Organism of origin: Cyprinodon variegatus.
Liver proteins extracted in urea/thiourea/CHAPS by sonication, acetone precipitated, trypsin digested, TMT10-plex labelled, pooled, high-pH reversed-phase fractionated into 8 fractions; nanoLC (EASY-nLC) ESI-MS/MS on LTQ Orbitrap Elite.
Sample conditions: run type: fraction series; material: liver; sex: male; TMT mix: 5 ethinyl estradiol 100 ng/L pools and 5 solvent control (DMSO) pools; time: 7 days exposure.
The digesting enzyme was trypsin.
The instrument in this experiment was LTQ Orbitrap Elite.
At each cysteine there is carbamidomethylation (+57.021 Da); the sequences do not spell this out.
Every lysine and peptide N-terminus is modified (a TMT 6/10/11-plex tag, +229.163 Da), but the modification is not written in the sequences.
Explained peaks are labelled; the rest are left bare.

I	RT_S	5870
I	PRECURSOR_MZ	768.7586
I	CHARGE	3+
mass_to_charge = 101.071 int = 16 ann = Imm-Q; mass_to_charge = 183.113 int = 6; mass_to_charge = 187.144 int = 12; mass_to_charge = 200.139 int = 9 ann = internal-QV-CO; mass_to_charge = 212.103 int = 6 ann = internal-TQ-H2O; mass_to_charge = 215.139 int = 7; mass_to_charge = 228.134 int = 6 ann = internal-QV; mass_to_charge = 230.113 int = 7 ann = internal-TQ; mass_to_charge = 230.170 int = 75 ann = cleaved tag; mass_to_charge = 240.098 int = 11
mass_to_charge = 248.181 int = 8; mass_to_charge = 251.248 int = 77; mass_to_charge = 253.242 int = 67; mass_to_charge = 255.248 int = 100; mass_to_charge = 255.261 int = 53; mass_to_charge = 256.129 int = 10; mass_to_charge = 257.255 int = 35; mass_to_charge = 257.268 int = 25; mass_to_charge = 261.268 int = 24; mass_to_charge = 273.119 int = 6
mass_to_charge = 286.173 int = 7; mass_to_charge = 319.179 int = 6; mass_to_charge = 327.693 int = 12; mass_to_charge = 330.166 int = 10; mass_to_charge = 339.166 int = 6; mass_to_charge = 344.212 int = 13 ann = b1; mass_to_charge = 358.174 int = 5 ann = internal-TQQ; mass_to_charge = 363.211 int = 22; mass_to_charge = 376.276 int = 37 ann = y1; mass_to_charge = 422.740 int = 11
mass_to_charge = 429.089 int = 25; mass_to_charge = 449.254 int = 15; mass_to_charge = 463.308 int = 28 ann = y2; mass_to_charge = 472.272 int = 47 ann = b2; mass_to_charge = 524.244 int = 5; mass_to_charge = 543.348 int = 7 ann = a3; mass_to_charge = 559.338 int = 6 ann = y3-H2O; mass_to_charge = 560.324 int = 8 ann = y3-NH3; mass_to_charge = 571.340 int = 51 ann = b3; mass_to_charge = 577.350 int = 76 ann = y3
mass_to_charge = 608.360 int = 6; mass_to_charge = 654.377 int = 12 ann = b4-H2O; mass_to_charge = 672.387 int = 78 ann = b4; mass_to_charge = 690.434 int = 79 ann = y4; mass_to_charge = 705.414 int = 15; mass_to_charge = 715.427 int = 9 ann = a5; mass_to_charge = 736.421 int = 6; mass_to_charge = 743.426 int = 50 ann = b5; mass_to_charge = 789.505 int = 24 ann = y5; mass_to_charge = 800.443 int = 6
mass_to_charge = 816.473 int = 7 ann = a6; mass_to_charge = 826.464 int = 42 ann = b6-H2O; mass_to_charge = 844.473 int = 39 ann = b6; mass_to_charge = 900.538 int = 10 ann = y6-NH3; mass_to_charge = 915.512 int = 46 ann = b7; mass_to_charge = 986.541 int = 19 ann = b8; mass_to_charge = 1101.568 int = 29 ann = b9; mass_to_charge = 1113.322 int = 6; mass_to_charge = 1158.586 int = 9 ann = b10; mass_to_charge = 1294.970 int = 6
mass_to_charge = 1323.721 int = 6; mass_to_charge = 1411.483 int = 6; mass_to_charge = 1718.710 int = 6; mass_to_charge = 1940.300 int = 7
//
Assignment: NQVTATAADGTQQVINSK (0.99)
Modified residues: only the fixed ones
Formula: C91[13C]8H168N26[15N]2O34
Theoretical neutral mass: 2303.2487 Da
Error: +2.3 ppm
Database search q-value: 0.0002
Order not shown by the fragments: T11-Q13